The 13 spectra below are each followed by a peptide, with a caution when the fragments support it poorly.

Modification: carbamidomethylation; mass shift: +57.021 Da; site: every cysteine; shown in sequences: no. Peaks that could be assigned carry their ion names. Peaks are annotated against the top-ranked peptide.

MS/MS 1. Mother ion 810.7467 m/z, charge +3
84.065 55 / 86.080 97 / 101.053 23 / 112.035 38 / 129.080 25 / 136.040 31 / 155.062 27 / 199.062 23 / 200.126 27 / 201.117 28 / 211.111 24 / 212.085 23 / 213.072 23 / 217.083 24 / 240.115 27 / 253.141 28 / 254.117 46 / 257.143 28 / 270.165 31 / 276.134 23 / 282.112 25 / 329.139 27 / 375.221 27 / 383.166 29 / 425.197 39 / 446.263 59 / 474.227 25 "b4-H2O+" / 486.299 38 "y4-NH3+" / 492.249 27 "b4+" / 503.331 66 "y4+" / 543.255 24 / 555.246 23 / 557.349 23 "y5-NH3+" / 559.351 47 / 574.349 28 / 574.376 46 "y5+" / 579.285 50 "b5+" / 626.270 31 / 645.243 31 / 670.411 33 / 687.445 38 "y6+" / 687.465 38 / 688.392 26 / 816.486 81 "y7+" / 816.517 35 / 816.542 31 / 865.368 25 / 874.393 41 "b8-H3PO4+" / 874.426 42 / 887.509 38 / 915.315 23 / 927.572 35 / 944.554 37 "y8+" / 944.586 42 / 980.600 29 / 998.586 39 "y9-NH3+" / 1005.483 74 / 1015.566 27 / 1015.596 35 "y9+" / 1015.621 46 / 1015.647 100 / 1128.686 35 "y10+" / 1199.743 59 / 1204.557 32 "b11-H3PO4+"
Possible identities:
1. KESFSPS(ph)EMQAIAQELASLRK: 0.70
2. KESFS(ph)PSEMQAIAQELASLRK: 0.25

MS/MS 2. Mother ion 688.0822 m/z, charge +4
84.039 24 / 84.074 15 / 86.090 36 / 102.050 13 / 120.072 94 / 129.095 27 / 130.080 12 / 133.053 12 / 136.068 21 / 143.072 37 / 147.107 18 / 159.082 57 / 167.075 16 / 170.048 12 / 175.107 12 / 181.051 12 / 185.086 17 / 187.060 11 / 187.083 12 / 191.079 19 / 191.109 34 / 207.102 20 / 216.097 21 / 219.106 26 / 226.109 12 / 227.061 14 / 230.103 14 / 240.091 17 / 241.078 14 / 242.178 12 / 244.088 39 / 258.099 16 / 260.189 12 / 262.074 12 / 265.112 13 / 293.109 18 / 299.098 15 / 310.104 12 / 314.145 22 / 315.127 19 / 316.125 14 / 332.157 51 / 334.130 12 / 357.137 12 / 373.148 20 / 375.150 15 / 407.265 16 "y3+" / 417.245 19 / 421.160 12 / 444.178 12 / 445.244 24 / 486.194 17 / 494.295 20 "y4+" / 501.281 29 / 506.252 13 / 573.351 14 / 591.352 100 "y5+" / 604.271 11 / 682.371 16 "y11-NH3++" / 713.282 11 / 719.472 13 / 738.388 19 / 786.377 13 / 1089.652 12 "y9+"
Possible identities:
1. SMWEGASSEAFADQYEQLKPSFIK: 0.60

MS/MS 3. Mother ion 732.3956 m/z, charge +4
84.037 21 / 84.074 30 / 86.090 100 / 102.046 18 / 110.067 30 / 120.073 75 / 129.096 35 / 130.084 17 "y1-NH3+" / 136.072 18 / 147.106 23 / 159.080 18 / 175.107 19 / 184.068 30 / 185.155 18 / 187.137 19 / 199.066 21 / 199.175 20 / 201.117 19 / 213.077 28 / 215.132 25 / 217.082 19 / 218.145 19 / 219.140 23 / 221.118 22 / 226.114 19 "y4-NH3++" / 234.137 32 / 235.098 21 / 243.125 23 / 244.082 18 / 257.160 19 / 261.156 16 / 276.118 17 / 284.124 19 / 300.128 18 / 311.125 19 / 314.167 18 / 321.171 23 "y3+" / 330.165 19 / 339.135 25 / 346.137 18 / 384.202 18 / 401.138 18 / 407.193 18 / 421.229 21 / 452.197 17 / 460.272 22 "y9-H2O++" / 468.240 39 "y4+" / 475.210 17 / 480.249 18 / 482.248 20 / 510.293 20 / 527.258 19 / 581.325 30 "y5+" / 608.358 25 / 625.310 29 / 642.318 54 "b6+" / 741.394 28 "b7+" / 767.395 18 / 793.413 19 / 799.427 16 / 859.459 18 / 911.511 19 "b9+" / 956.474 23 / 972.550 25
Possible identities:
1. KAEQANVGITFSEITLAESGTVVLFSSK: 0.60

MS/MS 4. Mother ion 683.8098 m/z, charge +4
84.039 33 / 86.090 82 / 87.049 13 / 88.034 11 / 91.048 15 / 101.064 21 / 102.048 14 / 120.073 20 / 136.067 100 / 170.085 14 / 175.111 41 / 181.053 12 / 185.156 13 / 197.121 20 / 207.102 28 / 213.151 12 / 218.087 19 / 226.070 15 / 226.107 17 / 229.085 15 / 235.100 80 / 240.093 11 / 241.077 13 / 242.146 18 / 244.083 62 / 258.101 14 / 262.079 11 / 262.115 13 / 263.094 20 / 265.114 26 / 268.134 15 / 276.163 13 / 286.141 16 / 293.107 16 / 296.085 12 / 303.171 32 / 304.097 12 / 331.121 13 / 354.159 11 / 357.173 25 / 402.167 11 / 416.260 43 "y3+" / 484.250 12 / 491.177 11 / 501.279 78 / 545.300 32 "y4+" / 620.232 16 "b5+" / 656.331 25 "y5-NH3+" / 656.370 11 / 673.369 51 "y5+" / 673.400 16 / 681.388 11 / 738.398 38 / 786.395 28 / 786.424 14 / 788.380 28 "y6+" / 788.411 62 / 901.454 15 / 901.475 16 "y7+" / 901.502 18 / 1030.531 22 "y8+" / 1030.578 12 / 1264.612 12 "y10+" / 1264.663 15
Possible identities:
1. DFNNEQNYSDQIAYEIDQEIQR: 0.90
Formula: C116H170N32O45
Share of listed intensity explained: 16%
Cleavages seen: 8 of 21

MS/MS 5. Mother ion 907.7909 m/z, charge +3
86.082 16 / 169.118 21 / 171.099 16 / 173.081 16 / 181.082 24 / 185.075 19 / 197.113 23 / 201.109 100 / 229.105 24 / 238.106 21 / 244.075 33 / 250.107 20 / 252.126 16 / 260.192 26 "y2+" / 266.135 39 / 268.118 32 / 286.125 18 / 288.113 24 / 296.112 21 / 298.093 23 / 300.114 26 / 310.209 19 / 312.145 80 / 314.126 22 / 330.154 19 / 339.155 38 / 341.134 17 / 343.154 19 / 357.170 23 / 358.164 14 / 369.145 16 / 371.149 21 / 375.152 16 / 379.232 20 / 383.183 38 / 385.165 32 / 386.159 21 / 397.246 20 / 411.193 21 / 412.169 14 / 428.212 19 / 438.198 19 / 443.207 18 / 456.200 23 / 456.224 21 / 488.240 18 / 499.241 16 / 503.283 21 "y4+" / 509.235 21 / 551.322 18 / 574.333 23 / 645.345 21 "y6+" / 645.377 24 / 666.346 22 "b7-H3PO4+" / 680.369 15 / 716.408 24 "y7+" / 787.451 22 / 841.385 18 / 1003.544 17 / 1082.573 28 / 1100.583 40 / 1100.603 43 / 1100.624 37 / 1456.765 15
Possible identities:
1. DITAS(ph)PVLSETAPTSAPSEAAAANEIK: 0.25
2. DITASPVLSETAPTSAPS(ph)EAAAANEIK: 0.10
3. DITASPVLSETAPTS(ph)APSEAAAANEIK: 0.05
4. DIT(ph)ASPVLSETAPTSAPSEAAAANEIK: 0.05

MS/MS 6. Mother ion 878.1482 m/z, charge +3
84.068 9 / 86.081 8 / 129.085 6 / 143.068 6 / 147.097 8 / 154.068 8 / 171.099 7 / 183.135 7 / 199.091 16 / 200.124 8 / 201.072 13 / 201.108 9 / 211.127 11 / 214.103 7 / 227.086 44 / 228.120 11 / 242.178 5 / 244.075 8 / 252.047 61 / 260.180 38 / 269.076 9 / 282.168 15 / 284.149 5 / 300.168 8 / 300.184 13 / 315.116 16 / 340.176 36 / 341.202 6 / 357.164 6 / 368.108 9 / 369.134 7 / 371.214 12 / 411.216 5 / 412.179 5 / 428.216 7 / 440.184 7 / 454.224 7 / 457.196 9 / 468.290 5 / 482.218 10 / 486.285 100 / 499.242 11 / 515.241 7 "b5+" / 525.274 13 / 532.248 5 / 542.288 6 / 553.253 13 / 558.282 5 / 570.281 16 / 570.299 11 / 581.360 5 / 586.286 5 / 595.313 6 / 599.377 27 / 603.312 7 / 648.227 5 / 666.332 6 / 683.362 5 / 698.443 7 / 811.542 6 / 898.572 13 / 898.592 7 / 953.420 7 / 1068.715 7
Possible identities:
1. TENGLLLDRPIIEQFRNSFELK: 0.60

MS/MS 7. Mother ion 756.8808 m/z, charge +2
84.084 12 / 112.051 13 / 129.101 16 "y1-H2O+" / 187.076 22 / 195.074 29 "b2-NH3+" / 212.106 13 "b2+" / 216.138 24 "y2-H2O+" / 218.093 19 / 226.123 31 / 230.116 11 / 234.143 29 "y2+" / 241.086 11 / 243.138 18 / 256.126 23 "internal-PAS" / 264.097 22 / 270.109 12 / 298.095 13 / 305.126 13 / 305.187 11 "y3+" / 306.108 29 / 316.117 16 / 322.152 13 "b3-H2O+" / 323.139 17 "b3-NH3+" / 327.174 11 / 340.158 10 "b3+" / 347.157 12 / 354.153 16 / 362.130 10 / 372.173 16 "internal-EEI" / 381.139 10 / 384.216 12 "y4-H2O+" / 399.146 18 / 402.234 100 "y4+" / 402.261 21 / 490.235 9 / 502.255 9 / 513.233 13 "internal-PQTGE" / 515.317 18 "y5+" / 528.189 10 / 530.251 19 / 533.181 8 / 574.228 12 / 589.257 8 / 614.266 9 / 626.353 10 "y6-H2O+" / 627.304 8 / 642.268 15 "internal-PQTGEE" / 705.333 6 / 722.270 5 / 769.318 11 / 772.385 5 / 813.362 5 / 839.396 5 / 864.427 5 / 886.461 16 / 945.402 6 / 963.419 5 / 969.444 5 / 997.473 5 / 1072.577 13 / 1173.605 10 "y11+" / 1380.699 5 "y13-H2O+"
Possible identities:
1. NPQTGEEIEIPASK: 0.90
Formula: C64H105N17O25
Share of listed intensity explained: 42%
Cleavages seen: 6 of 13

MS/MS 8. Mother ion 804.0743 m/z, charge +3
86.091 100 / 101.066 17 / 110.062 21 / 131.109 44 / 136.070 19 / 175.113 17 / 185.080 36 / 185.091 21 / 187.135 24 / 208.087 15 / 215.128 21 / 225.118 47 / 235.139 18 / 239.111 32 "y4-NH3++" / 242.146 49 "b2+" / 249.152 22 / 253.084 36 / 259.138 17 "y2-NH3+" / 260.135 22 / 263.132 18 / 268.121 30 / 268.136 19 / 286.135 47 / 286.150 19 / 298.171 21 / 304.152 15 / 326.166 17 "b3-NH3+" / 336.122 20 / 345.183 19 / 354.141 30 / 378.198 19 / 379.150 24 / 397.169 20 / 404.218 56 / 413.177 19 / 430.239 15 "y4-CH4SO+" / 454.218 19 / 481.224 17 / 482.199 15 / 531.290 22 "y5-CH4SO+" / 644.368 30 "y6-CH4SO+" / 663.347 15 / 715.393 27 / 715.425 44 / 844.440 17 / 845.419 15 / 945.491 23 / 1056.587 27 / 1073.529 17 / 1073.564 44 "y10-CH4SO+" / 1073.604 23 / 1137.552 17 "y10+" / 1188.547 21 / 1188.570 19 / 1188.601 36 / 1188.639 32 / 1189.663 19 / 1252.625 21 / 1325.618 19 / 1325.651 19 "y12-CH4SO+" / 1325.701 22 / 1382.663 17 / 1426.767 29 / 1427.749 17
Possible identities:
1. LQTTTIYVTHDQTEALTM(ox)ATR: 0.60

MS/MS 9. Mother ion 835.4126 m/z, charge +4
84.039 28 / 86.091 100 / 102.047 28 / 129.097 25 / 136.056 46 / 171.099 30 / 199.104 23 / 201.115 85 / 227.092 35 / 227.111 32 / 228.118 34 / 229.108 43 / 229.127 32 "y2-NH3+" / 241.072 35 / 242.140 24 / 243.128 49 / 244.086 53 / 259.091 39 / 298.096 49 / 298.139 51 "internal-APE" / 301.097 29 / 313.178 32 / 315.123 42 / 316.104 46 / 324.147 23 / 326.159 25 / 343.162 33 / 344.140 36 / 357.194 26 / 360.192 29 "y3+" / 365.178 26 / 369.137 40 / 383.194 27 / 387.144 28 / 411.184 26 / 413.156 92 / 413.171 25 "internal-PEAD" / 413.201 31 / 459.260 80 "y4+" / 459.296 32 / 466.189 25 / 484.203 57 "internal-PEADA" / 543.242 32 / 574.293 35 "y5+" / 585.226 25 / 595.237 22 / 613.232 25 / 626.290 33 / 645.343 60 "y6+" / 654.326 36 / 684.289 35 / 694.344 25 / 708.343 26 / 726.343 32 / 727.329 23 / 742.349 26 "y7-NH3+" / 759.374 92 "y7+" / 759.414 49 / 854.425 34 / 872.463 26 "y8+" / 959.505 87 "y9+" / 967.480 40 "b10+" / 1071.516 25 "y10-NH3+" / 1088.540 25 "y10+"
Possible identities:
1. VAAPEADAELIDLDQAIEEGAEESLNADVNAR: 0.90
Formula: C139H224N38O57
Share of listed intensity explained: 28%
Cleavages seen: 9 of 31

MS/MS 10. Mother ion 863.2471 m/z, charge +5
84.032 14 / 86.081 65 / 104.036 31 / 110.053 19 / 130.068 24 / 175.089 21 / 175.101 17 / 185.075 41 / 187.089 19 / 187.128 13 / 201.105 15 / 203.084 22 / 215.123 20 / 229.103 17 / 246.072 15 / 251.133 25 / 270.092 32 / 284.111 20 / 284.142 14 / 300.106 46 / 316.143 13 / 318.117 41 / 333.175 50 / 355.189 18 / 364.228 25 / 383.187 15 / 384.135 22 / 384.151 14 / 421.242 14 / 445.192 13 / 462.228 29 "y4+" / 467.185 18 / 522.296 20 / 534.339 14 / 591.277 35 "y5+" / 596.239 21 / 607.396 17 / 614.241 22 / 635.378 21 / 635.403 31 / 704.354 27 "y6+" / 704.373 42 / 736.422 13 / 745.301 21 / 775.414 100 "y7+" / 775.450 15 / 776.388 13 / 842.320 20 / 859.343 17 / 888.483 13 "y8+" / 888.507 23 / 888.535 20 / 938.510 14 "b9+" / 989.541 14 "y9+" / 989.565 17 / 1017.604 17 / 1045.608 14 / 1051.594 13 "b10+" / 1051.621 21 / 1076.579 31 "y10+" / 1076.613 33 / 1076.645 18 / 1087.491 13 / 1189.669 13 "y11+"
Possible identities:
1. TTDVTGIIHLPEGVEMVMPGDNTEMNVELISTIAIEEGTR: 0.60

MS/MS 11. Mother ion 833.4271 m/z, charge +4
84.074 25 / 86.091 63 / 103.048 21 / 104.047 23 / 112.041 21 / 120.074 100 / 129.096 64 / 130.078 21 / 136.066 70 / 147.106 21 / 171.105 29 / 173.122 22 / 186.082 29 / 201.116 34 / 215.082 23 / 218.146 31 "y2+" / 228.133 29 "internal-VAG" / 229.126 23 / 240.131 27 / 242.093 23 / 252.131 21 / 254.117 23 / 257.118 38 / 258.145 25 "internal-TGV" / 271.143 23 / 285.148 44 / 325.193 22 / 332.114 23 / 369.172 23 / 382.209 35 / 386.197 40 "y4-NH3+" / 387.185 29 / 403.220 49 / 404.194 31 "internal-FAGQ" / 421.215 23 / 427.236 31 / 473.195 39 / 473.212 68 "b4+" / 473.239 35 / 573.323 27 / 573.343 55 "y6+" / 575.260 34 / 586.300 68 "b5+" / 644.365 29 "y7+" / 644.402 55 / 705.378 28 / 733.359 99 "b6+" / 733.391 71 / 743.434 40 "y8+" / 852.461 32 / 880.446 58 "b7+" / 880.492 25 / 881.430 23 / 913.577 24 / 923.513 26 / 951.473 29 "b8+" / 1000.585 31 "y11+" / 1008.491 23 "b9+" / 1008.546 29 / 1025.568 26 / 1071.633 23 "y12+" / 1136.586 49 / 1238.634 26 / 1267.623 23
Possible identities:
1. NRSDLFFAGQMTGVEGYVESAASGLVAGINAAK: 0.90
Formula: C145H228N40O48S
Share of listed intensity explained: 30%
Cleavages seen: 12 of 32

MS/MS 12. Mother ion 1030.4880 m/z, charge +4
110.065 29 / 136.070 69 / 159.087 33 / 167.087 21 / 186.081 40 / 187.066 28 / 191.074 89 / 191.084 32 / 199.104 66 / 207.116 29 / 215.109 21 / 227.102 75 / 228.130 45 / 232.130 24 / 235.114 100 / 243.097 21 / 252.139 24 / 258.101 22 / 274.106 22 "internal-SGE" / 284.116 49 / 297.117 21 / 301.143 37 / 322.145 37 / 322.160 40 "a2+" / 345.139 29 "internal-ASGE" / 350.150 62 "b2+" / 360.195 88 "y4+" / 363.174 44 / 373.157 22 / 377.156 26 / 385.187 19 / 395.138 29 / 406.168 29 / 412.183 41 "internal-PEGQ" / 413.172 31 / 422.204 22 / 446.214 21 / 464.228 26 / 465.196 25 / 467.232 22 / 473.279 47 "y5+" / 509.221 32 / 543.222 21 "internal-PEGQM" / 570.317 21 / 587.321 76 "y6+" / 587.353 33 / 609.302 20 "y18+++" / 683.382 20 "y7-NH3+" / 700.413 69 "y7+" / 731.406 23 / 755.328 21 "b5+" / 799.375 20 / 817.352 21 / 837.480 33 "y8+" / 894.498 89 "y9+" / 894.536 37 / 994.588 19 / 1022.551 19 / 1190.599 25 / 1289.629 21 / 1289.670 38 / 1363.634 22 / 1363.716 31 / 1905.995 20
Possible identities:
1. YWNQYPHQT(ph)LTASGEAVGLPEGQMGNSEVGHLNIGAGR: 0.30
2. YWNQYPHQTLT(ph)ASGEAVGLPEGQMGNSEVGHLNIGAGR: 0.10
3. YWNQYPHQTLTAS(ph)GEAVGLPEGQMGNSEVGHLNIGAGR: 0.10
4. YWNQY(ph)PHQTLTASGEAVGLPEGQMGNSEVGHLNIGAGR: 0.05

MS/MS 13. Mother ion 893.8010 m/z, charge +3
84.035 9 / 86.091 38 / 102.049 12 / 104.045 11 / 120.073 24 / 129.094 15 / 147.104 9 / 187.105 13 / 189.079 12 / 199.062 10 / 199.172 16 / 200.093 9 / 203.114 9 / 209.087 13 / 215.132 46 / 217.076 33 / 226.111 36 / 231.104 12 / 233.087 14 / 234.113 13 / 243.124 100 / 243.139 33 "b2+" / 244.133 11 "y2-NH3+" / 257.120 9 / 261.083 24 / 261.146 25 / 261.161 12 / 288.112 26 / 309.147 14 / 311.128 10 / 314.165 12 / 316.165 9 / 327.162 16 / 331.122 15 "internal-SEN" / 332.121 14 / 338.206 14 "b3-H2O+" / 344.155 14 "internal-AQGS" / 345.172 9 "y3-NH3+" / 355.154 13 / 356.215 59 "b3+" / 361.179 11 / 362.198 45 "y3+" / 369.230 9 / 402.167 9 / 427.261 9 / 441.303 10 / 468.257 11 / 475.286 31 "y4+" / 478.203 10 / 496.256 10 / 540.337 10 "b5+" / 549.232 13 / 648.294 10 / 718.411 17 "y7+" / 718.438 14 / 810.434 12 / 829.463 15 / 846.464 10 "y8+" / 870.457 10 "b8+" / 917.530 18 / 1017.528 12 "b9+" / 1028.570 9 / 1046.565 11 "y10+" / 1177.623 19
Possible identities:
1. IELIASENFVSEAVMEAQGSVLTNK: 0.90
Formula: C116H191N29O41S
Share of listed intensity explained: 27%
Cleavages seen: 10 of 24

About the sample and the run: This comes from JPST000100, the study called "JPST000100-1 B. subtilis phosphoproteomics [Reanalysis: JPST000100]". The sample originates from Bacillus subtilis. Digestion enzyme: trypsin. MS instrument: TripleTOF 5600.